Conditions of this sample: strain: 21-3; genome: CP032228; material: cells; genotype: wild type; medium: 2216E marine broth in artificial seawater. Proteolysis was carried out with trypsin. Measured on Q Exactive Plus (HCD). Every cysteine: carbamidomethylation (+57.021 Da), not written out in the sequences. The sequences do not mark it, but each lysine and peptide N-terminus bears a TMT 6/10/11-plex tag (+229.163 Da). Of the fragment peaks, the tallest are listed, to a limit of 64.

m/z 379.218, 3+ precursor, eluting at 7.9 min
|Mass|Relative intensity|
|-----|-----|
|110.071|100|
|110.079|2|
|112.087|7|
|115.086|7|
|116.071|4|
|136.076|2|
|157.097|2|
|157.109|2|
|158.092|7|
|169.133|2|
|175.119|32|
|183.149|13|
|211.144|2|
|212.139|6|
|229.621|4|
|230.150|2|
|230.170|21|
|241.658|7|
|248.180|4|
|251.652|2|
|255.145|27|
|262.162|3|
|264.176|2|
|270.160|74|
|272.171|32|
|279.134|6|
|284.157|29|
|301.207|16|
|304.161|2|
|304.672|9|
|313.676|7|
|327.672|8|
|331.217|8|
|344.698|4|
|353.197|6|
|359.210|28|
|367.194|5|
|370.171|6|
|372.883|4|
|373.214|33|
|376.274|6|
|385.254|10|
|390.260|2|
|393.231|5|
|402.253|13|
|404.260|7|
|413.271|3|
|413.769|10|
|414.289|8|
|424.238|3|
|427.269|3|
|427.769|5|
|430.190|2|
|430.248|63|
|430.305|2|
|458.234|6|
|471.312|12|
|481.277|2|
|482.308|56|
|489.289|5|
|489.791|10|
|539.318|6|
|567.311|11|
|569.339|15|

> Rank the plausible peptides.
EAHSPLPR
How sure: almost certain, 99%
Alternatives: nothing close

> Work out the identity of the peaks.
110.071 → imm. H
430.248 → b2+
482.308 → y4+
373.214 → precursor-H2O+++
272.171 → y2+
175.119 → y1+
284.157 → b3++
359.210 → b1+
255.145 → y2-NH3+
230.170 → cleaved tag
569.339 → y5+
402.253 → a2+
183.149 → int. PL-CO
567.311 → b3+
385.254 → y3+
327.672 → b4++
331.217 → a1+
241.658 → y4++
112.087 → imm. R-NH3
158.092 → y1-NH3+
539.318 → a3+
367.194 → b5-H2O++
344.698 → y6-H2O++
211.144 → int. PL
157.109 → y1-H2O+

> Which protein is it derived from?
2-keto-4-pentenoate hydratase (EKJ_23430, A0A3T1CKH9), residues 70 to 77 (not unique: other genes encoding it, 1).

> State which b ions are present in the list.
b1, b2, b3 and b4.

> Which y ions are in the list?
y1, y2, y3, y4 and y5.

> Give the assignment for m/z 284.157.
The peak at m/z 284.157 is the ion b3++, which here means the first 3 residues (EAH), charge 2+.